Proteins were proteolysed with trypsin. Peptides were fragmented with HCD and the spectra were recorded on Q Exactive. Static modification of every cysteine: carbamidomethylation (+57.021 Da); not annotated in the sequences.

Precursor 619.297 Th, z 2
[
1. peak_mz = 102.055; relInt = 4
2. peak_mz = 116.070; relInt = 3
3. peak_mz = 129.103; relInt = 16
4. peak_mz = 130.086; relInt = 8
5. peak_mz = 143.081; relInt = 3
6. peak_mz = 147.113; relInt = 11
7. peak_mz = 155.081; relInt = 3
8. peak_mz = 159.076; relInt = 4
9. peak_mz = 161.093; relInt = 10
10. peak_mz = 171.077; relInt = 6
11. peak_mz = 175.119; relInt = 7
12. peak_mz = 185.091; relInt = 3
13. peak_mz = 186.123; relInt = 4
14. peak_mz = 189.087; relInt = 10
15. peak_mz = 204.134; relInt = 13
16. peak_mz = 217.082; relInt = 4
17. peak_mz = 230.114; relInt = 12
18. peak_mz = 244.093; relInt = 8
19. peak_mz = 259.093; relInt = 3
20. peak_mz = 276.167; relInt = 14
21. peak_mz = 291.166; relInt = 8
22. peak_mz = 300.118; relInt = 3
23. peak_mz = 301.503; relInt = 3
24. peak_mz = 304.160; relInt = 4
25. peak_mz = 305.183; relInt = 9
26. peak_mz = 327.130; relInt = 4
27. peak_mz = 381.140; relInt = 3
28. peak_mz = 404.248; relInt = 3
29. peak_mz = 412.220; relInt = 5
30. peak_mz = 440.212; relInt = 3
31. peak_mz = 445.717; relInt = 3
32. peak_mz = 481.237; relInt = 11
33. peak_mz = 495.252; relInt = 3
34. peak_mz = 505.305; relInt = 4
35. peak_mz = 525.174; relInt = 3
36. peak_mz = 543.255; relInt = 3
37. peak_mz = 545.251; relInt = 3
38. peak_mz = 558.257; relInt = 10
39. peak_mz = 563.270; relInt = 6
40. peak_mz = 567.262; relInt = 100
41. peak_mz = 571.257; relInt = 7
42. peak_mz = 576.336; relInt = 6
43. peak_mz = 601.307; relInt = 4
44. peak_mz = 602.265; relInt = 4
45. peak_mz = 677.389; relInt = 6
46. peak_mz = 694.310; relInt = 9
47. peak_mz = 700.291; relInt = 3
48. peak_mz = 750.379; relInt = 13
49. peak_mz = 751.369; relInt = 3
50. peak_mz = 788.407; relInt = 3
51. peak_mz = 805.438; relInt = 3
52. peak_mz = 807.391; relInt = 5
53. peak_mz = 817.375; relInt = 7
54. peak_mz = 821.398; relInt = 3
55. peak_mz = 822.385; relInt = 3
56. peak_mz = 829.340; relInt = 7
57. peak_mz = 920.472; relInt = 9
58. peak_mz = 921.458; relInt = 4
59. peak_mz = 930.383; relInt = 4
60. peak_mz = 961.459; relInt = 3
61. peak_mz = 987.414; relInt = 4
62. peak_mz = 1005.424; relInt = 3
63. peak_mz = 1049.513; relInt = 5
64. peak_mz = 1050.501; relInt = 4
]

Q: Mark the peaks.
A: 129.103 is y1-H2O | 204.134 is y2 | 147.113 is y1 | 189.087 is b2 | 161.093 is a2 | 920.472 is y9 | 291.166 is y3 | 130.086 is y1-NH3 | 576.336 is y6 | 677.389 is y7 | 171.077 is b2-H2O | 1049.513 is y10 | 102.055 is immonium E | 505.305 is y5 | 186.123 is y2-H2O | 404.248 is y4 | 300.118 is b3-H2O | 788.407 is y8-NH3 | 805.438 is y8

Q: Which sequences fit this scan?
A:
- TSEDQTATLSGK 0.99

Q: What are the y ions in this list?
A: y1, y2, y3, y4, y5, y6, y7, y8, y9 and y10.

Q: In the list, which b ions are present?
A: b2.

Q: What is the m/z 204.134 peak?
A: The signal at m/z 204.134 corresponds to y2, namely the last 2 residues (GK), charge 1+.